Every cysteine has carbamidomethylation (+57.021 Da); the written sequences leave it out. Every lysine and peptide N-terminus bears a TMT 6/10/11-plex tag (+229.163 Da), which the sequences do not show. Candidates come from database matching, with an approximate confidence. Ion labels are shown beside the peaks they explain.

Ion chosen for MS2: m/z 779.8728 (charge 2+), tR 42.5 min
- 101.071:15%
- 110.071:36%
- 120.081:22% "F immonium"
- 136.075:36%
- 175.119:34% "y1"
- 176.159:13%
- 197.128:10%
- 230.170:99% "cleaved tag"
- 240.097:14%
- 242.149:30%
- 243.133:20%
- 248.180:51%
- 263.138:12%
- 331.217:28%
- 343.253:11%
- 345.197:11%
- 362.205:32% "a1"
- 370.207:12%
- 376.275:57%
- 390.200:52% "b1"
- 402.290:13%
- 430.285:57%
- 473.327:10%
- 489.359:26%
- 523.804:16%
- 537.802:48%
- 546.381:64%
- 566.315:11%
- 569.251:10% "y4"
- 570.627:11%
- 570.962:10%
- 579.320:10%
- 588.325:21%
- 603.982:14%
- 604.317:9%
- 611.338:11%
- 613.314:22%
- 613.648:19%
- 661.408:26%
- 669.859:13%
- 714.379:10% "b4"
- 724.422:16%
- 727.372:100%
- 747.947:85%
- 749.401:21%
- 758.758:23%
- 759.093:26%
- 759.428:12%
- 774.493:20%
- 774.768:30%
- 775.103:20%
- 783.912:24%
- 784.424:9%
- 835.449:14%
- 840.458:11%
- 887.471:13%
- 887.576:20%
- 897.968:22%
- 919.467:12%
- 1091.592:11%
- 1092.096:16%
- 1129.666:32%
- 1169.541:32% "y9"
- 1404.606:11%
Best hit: CPNIFECFSR
Probability: 90%
Close rivals: none in contention
Modified residues: only the fixed ones
Monoisotopic mass: 1557.7271 Da
Precursor error: +2.5 ppm
Explained intensity: 18%
Bond coverage: 4 of 9
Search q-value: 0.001
Protein: Lipoyl synthase (lipA, A0ABX6NMN0)
Residues: 48-57
Observed mass: 1557.731 Da
Order not shown by the fragments: P2-I4, F5-E6, C7-S9

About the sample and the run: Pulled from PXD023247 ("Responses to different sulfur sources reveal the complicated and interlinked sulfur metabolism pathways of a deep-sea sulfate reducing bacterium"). Source organism: Oceanidesulfovibrio marinus. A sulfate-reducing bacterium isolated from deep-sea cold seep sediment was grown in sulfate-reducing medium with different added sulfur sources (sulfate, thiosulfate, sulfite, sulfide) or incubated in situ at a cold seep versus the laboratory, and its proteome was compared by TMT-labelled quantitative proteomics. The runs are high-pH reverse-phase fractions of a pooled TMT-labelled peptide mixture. Experimental condition: run type: fraction series; strain: CS1; material: cells. For digestion, trypsin was used. Run on Q Exactive Plus, fragmented with HCD.